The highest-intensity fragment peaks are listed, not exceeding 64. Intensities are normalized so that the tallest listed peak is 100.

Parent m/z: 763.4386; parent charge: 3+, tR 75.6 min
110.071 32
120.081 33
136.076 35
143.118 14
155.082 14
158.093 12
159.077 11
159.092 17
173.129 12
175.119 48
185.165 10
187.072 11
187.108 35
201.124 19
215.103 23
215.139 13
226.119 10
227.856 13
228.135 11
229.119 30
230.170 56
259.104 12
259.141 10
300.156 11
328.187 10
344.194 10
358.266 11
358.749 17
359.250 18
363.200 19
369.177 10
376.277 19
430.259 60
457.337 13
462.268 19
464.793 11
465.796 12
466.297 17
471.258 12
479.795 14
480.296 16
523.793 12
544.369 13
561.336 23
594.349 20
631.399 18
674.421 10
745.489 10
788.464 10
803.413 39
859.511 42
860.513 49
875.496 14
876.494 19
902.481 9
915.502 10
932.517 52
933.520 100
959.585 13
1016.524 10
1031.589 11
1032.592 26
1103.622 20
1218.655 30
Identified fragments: 158.09: y1-NH3+, 175.12: y1+, 228.14: int. AVG, 230.17: whole tag, 259.10: int. GSN, 259.14: y2-NH3+, 300.16: int. LDA, 328.19: int. IDV, 358.27: b1+, 363.20: y3+, 430.26: b6++, 457.34: b2+, 462.27: y4+, 479.80: b7++, 480.30: b7++ iso1, 544.37: b3+, 561.34: y5+, 631.40: b4+, 674.42: y6+, 788.46: y7+, 859.51: b6+, 875.50: y8+, 932.52: y9+, 1031.59: y10+
Top hit: [TMT6plex]-KVSSIDVLDAVGSNIVVSTR, about even; or K[TMT6plex]VSSIDVLDAVGSNIVVSTR, about even
The site of the modification is ambiguous.
Neutral mass: 2287.294 Da

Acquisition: The biological material was derived from Drosophila melanogaster. Sample conditions: extract: iPOND streptavidin pull-down of EdU-labelled nascent chromatin; multiplexed conditions: EdU pulse and thymidine chase replicates. Digested with trypsin. Which fragmentation method? HCD.